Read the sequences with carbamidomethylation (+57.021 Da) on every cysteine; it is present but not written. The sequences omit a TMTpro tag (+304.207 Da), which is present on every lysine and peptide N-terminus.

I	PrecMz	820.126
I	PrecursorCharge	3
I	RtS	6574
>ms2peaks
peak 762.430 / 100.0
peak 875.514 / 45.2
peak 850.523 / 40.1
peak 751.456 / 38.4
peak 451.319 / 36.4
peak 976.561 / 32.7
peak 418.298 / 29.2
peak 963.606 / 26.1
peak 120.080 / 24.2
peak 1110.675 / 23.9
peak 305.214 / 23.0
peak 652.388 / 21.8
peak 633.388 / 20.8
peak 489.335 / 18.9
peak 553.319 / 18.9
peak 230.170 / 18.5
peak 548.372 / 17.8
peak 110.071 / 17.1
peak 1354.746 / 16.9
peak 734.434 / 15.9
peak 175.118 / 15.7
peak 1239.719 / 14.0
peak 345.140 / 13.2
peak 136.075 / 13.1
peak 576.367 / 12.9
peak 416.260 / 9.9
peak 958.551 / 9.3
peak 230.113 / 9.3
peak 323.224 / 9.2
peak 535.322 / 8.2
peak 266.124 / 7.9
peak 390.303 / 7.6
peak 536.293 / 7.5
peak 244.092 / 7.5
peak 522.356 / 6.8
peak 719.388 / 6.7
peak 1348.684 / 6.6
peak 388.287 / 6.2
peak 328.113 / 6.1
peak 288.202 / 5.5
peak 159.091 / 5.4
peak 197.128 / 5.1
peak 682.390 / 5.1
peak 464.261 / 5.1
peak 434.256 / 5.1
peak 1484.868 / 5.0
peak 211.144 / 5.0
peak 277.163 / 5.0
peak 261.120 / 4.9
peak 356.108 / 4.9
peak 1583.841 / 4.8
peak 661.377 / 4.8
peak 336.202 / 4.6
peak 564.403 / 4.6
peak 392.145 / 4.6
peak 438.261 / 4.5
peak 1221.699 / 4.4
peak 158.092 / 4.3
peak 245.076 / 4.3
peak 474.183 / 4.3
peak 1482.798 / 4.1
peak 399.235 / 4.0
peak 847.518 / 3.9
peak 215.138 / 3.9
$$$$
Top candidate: LASGEITQDEFLVVVHQIR (confidence 99%)
Molecular formula: C104[13C]7H181N27[15N]2O33
Intensity explained: 82%
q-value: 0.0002
Source protein: Pre-mRNA cleavage complex 2 protein Pcf11 (Pcf11, G3X9Z4)
Protein positions: 672-690
Protein's organism: Mus musculus
Measured neutral mass: 2457.356 Da
Peak annotations: b5 (762.430), b6 (875.514), y7 (850.523), y6 (751.456), b7 (976.561), b1 (418.298), y8 (963.606), imm F (120.080), y9 (1110.675), cleaved tag (305.214), y5 (652.388), b4 (633.388), b2 (489.335), y4 (553.319), a3 (548.372), imm H (110.071), y11 (1354.746), y6-NH3 (734.434), y1 (175.118), y10 (1239.719), int(TQD) (345.140), b3 (576.367), y3 (416.260), b7-H2O (958.551), int(TQ) (230.113), int(HQ) (266.124), a1 (390.303), y4-NH3 (536.293), int(QD) (244.092), b10 (1348.684), y2 (288.202), int(IT-H2O) (197.128), int(VVHQ) (464.261), y4++ (277.163), y13 (1583.841), int(VVH) (336.202), int(DEF) (392.145), y10-H2O (1221.699), y1-NH3 (158.092), int(DE) (245.076), int(TQDE) (474.183), y12 (1482.798), y3-NH3 (399.235), a6 (847.518), int(IT) (215.138)

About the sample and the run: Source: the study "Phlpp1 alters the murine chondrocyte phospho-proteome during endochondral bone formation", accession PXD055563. Organism(s): Mus musculus. Peptides were generated by digestion with trypsin. What were the spectra measured on? Orbitrap Fusion Lumos.